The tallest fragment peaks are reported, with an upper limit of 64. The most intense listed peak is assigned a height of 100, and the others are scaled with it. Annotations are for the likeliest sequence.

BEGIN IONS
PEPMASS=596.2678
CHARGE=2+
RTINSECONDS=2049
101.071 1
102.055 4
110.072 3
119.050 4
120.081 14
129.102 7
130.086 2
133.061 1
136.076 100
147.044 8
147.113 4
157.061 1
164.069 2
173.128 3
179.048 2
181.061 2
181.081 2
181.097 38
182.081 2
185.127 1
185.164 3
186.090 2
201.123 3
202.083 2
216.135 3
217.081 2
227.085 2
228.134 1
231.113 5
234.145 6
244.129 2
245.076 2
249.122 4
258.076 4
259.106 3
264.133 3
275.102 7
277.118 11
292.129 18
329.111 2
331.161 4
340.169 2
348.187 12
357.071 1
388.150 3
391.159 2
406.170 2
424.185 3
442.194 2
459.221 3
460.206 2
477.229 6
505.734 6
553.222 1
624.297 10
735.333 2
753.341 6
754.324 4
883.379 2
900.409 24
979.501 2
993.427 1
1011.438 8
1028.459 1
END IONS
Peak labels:
  147.113 y1 +K
  234.145 y2 +S
  348.187 y3 +N
  477.229 y4 +E
  624.297 y5 +F
  753.341 y6 +E
  900.409 y7 +F
  1028.459 y8 +Q
  292.129 b2 +YQ
  129.102 y1-H2O
  130.086 y1-NH3
  216.135 y2-H2O
  331.161 y3-NH3
  459.221 y4-H2O
  460.206 y4-NH3
  735.333 y6-H2O
  883.379 y7-NH3
  442.194 y7-NH3^2
  1011.438 y8-NH3
  505.734 y8-H2O^2
  275.102 b2-NH3
  264.133 a2
  202.083 int. NS
  249.122 int. FE-CO
  259.106 int. FE-H2O
  277.118 int. FE
  391.159 int. FEN
  424.185 int. FEF
  101.071 imm. Q
  102.055 imm. E
  120.081 imm. F
  136.076 imm. Y
Possible sequences: {"YQFEFENSK": "firm, 99%"}
PTMs: none
Chemical formula: C55H74N12O18
Explained intensity: 72%
Bonds covered: 8 of 8
Observed mass: 1190.521 Da
Order not fixed by the main ion series: none

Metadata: Proteins were cut into peptides with trypsin. Precursors were fragmented using HCD; instrument: Q Exactive HF.